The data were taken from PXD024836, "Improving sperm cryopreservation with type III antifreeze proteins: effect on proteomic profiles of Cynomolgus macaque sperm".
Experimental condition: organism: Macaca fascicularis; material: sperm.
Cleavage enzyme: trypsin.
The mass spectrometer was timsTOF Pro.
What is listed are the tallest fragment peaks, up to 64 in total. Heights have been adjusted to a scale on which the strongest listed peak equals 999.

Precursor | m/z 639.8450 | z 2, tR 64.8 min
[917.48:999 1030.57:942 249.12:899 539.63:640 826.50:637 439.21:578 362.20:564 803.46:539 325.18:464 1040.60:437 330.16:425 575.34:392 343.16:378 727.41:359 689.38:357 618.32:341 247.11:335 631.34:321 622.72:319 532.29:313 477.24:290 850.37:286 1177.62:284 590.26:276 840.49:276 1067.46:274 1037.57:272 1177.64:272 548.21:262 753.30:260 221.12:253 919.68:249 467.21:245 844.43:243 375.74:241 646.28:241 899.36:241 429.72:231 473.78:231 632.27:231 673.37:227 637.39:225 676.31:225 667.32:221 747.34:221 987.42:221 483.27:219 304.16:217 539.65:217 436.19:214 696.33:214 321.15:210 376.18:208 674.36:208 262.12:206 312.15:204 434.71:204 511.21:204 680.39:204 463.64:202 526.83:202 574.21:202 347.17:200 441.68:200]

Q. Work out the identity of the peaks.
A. y5 575.34 | y6 +N 689.38 | y8 +DL 917.48 | y9 +L 1030.57 | y10 +F 1177.64 | b3 +TFL 362.20 | b4 +D 477.24 | a2 221.12 | parent-NH3++ 631.34

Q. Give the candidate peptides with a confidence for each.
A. TFLDLNLDLSK (0.99)

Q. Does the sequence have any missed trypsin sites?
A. Missed sites: 0.

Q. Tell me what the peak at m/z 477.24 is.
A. That peak, m/z 477.24, is b4: the first 4 residues (TFLD), charge 1+.

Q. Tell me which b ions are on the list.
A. b3 and b4.

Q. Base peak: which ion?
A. The ion observed at m/z 917.48 is y8. It represents the last 8 residues (DLNLDLSK), charge 1+.